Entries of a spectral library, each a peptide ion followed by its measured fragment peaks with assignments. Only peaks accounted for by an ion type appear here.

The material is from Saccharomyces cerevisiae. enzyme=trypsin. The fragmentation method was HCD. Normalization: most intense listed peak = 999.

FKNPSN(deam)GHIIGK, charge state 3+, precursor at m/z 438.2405
110.072	181	imm(H)
120.081	365	imm(F)
129.103	999	y1-18
130.087	44	y1-17
147.113	65	y1
186.124	42	y2-18
204.135	212	y2
276.172	97	b2
284.186	31	y5^2
310.116	38	int(N(deam)GH)
312.695	27	y6^2
317.219	97	y3
370.209	30	y7^2
390.215	78	b3
423.198	35	int(N(deam)GHI)
430.303	55	y4
442.208	26	b8^2
453.247	27	y9-18^2
462.253	150	y9^2
494.201	46	int(PSN(deam)GH)
607.283	57	int(PSN(deam)GHI)
624.391	56	y6
739.412	93	y7
826.445	155	y8
923.498	41	y9
Chance of being right: 0.99

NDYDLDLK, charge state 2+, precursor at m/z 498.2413
129.103	657	y1-18
130.087	196	y1-17
136.077	999	imm(Y)
147.113	656	y1
202.083	260	a2
213.052	77	b2-17
230.079	309	b2
260.198	661	y2
344.148	240	int(DLD)
375.226	233	y3
392.185	74	int(YDL)
394.129	80	int(DYD)
488.310	340	y4
507.214	165	int(DYDL)
603.336	543	y5
881.430	151	y7
Chance of being right: 0.99

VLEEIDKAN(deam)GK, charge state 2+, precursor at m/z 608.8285
129.103	315	y1-18
147.114	107	y1
185.166	999	a2
186.125	89	y2-18
204.135	364	y2
213.161	453	b2
493.744	140	y9-18^2
518.296	187	y5
559.290	142	y10^2
633.324	253	y6
746.409	239	y7
875.451	293	y8
986.492	224	y9-18
1004.497	616	y9
Chance of being right: 0.95

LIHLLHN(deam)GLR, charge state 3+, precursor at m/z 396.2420
110.072	999	imm(H)
158.094	45	y1-17
175.120	197	y1
199.181	454	a2
223.157	357	int(IH-28)
251.152	576	int(IH)
253.095	41	int(HN(deam))
299.160	231	y5^2
320.852	161	y8^3
345.226	504	y3
364.236	287	b3
412.245	77	y7^2
443.226	55	y4-17
460.253	502	y4
480.774	260	y8^2
537.316	49	y9^2
597.314	246	y5
710.395	364	y6
823.483	246	y7
Chance of being right: 0.99